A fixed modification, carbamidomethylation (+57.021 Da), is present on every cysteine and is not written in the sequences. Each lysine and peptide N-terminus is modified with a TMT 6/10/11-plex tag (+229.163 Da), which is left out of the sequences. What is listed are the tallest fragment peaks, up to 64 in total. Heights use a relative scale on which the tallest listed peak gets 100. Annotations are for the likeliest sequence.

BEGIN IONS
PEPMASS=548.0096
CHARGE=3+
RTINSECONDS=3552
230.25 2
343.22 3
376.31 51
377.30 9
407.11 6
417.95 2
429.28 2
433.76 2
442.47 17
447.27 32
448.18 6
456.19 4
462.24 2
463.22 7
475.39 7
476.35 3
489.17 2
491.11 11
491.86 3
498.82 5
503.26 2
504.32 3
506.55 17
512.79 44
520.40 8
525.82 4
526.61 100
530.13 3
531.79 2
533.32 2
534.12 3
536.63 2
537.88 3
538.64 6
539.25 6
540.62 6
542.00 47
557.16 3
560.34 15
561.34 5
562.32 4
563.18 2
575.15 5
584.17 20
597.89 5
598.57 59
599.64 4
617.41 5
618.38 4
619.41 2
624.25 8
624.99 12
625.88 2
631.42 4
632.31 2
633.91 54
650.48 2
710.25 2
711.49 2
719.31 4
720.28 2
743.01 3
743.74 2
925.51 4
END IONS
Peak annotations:
  376.31 y1 +K
  447.27 y2 +A
  560.34 y3 +I
  631.42 y4 +A
  343.22 b1 +I
  442.47 b6^2+
  506.55 b7^2+ +Q
  598.57 b9^2+ +AI
  633.91 b10^2+ +A
  429.28 y2-H2O
  624.99 b10-H2O^2+
  377.30 y1 isotope
  448.18 y2 isotope
  561.34 y3 isotope
  632.31 y4 isotope
What it could be:
#1 IPPQFAQAIAK (near certain, 99%)
Monoisotopic mass: 1641.0020 Da | Error: +3.0 ppm | Intensity explained: 43% | Measured neutral mass: 1641.007 Da

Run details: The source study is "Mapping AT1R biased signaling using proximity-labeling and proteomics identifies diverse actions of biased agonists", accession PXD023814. Organism: Homo sapiens. Sample details: material: cells (streptavidin-enriched proximity-labeled proteins); genotype: doxycycline-inducible AT1R-APEX overexpression; extract: biotin-streptavidin enrichment; method: TMT multiplexed labeling, Orbitrap. Digestion: trypsin. The spectra were recorded with CID fragmentation. Fragment tolerance: 0.5 m/z.